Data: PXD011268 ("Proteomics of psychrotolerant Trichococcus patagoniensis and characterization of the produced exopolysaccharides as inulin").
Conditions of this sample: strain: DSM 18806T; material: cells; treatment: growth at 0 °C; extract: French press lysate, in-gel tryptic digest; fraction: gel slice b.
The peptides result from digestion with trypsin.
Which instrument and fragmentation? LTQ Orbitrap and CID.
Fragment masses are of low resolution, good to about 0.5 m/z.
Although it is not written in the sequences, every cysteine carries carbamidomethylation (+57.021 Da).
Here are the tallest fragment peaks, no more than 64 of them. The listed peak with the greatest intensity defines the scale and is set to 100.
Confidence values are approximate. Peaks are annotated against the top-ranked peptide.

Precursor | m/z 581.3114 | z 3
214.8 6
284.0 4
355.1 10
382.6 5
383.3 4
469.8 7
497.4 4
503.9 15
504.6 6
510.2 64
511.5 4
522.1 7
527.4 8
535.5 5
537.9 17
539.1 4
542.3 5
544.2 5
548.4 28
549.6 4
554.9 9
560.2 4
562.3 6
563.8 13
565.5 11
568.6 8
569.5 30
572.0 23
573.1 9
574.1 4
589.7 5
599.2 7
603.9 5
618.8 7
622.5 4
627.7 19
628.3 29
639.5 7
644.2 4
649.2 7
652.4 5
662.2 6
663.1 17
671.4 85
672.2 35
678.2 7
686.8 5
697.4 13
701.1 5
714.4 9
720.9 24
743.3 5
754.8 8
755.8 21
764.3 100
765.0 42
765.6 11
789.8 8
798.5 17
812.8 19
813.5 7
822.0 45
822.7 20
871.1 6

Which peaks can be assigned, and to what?
714.4 = y(6); 671.4 = y(12)++; 720.9 = y(13)++ +V; 764.3 = y(14)++ +S; 510.2 = y(14)+++; 822.0 = y(15)++ +D; 548.4 = y(15)+++; 798.5 = b(15)++; 697.4 = y(6)-NH3

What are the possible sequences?
VDSVSPNKSNDKPVQK - 0.99

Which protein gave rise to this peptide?
Translation initiation factor IF-2 (infB, A0A2T5IKA0), residues 151 to 166.

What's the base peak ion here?
m/z 764.3 corresponds to y(14)++, i.e. the last 14 residues (SVSPNKSNDKPVQK), charge 2+.

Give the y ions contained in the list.
y6, y12, y13, y14 and y15.